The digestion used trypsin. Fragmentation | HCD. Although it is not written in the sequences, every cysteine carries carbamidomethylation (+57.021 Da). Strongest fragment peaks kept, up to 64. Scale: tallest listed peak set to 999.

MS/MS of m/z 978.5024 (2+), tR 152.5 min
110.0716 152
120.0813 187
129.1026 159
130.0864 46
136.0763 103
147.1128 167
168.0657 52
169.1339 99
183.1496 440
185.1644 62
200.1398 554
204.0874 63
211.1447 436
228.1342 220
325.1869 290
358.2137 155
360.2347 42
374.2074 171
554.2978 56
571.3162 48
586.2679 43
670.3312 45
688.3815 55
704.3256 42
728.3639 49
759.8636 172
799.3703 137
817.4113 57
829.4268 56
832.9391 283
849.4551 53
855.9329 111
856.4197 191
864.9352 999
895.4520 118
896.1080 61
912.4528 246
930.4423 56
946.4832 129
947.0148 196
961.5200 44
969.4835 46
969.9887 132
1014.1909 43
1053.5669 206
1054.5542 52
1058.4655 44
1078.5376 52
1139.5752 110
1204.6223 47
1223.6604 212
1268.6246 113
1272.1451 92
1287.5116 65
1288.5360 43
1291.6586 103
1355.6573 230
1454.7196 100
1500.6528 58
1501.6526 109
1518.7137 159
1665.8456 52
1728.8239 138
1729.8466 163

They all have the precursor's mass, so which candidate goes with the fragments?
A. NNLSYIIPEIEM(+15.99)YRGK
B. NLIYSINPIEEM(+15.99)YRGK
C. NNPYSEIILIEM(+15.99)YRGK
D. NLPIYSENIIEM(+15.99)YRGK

Candidate D, NLPIYSENIIEM(+15.99)YRGK.

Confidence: 99%
Peak assignments: 147.1128 y1; 360.2347 y3; 670.3312 y5; 799.3703 y6; 912.4528 y7; 1139.5752 y9; 1268.6246 y10; 1355.6573 y11; 1518.7137 y12; 759.8636 y12(2+); 864.9352 y14(2+); 228.1342 b2; 325.1869 b3; 817.4113 b7; 129.1026 y1-18; 130.0864 y1-17; 1204.6223 y10-64; 1291.6586 y11-64; 1454.7196 y12-64; 855.9329 y14-18(2+); 856.4197 y14-17(2+); 200.1398 a2; 969.4835 p-18(2+); 969.9887 p-17(2+); 183.1496 LP-28 internal; 211.1447 LP internal; 374.2074 PIY internal; 704.3256 PIYSEN internal; 136.0763 immonium Y